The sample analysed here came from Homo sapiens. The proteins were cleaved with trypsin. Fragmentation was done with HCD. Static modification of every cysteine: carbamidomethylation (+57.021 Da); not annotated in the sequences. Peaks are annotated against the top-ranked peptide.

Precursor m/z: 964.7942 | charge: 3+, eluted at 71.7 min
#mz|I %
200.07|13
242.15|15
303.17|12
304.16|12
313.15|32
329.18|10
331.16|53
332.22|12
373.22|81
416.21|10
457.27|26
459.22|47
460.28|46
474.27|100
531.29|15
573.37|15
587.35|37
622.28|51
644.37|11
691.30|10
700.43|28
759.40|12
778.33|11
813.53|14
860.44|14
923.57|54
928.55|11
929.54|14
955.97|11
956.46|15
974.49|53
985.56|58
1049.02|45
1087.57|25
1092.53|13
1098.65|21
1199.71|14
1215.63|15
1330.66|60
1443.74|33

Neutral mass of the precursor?
Subtract 1.00728 from the m/z and multiply the result by 3: 2891.361 Da.

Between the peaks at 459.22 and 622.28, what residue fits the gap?
The difference is 163.06, which corresponds to tyrosine (Y), residue mass 163.06.

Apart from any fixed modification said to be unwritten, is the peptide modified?
Yes, the peptide carries carbamylation on the N-terminus.

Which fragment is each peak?
y3 +PTR: 373.22
y4 +T: 474.27
y5 +L: 587.35
y6 +L: 700.43
y8 +DL: 928.55
y9 +G: 985.56
y10 +L: 1098.65
y11 +T: 1199.71
y20²⁺: 1049.02
y21²⁺ +S: 1092.53
b3 +[+43.0058]-SSL: 331.16
b4 +Q: 459.22
b5 +Y: 622.28
y18-H2O²⁺: 955.97
y18-NH3²⁺: 956.46
b2-H2O: 200.07
b3-H2O: 313.15
b6-H2O: 691.30
b7-H2O: 778.33
a3: 303.17
int. LQ: 242.15
int. SLQ: 329.18

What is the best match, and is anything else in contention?
[+43.0058]-SSLQYSSPAPDGCGDQTLGDLLLTPTR 99%

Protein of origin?
Trifunctional purine biosynthetic protein adenosine-3 (GART, P22102), residues 634 to 660.

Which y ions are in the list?
y3, y4, y5, y6, y8, y9, y10, y11, y20 and y21.

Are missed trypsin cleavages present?
Zero missed sites.

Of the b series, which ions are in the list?
b3, b4 and b5.